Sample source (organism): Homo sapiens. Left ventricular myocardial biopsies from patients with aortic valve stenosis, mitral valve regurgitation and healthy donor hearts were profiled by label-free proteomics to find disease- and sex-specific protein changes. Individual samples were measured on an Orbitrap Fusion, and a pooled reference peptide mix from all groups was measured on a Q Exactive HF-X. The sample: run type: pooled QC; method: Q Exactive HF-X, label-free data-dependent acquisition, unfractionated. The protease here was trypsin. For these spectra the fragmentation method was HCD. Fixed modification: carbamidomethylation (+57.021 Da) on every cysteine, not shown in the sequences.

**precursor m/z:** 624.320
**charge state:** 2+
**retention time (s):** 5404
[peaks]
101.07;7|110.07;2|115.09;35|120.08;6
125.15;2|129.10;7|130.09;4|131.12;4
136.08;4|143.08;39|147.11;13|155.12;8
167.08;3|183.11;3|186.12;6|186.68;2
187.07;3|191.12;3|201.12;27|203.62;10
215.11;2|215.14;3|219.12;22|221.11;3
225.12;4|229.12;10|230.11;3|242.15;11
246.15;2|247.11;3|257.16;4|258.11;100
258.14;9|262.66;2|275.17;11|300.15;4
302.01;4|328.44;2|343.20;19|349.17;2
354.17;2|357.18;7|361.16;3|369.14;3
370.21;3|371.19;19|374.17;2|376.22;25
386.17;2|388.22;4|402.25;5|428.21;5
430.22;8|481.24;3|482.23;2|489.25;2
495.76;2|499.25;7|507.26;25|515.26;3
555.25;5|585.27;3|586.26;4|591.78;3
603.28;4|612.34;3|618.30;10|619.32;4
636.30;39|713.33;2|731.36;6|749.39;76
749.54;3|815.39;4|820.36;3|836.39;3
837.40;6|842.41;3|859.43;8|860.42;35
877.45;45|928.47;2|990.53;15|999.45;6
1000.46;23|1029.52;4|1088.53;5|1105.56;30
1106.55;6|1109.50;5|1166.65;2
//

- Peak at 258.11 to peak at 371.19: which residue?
  The gap equals 113.08 and corresponds to leucine or isoleucine (L/I), which has a residue mass of 113.08.

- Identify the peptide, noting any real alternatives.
  AADLQLEMTQK
Match confidence: 99%
Close rivals: none in contention

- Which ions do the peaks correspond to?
  147.11 y1, 275.17 y2, 376.22 y3, 507.26 y4, 636.30 y5, 749.39 y6, 877.45 y7, 990.53 y8, 495.76 y8²⁺, 1105.56 y9, 143.08 b2, 258.11 b3, 371.19 b4, 499.25 b5, 612.34 b6, 129.10 y1-H2O, 130.09 y1-NH3, 257.16 y2-H2O, 258.14 y2-NH3, 489.25 y4-H2O, 859.43 y7-H2O, 860.42 y7-NH3, 430.22 y7-H2O²⁺, 1088.53 y9-NH3, 481.24 b5-H2O, 482.23 b5-NH3, 115.09 a2, 230.11 a3, 343.20 a4, 187.07 internal AD, 201.12 internal DL-CO, 229.12 internal DL, 242.15 internal LQ, 300.15 internal ADL, 357.18 internal DLQ, 361.16 internal MTQ, 374.17 internal LEM, 428.21 internal ADLQ, 101.07 imm(Q)

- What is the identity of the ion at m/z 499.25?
  The peak at m/z 499.25 is the ion b5, which here means the first 5 residues (AADLQ), charge 1+.

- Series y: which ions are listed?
  y1, y2, y3, y4, y5, y6, y7, y8 and y9.

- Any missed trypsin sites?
  Count: 0.

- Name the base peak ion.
  That peak, m/z 258.11, is b3: the first 3 residues (AAD), charge 1+.